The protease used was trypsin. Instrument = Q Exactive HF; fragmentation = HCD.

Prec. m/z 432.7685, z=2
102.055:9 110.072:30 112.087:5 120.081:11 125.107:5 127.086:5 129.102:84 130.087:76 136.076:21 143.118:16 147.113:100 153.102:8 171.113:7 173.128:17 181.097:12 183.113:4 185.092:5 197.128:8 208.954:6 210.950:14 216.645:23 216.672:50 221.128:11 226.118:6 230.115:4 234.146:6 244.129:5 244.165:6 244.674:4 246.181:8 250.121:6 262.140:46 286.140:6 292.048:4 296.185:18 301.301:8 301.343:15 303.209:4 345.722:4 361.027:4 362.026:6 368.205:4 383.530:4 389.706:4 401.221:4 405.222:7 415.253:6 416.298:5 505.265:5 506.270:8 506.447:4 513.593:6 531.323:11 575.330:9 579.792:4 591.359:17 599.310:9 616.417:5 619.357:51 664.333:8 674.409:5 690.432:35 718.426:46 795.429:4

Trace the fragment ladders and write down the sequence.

The precursor m/z of 432.7685 at charge 2+ translates to a neutral mass of 863.522 Da.

y series, reading in from the C-terminus, initial value water plus a proton (19.018):
y1 147.113: +128.095 = K
y2 246.181: +99.068 = V
y 616.417: +370.236 = a gap, left open
Last y ion to whole peptide (MH+): 248.11 = a gap consistent with F + T

The b series is read from the N-terminus and starts from a proton (1.007):
b 405.222: +404.215 = a gap, left open
b 506.270: +101.048 = T
b 619.357: +113.087 = L/I
b 718.426: +99.069 = V
The gap from the last b ion to the whole peptide (MH+, less water) is 128.09, which corresponds to K

b 405.222 plus y 616.417 differs from the neutral mass plus two protons by 156.10 = R

So far the sequence reads <gap 248.11>RTLVK, with masses in place of the unread parts. Each L may be isoleucine.

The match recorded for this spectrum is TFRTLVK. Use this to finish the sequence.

248.11 Da is TF, whose residues add up to 248.116.
Total: 863.523 Da calculated, 863.522 Da from the precursor.

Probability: 98%
Marked peaks: 147.11 [y1] | 129.10 [y1-H2O] | 130.09 [y1-NH3] | 619.36 [b5] | 718.43 [b6] | 690.43 [a6] | 591.36 [a5] | 221.13 [a2] | 120.08 [imm F] | 246.18 [y2] | 506.27 [b4] | 405.22 [b3] | 616.42 [y5] | 112.09 [imm R-NH3]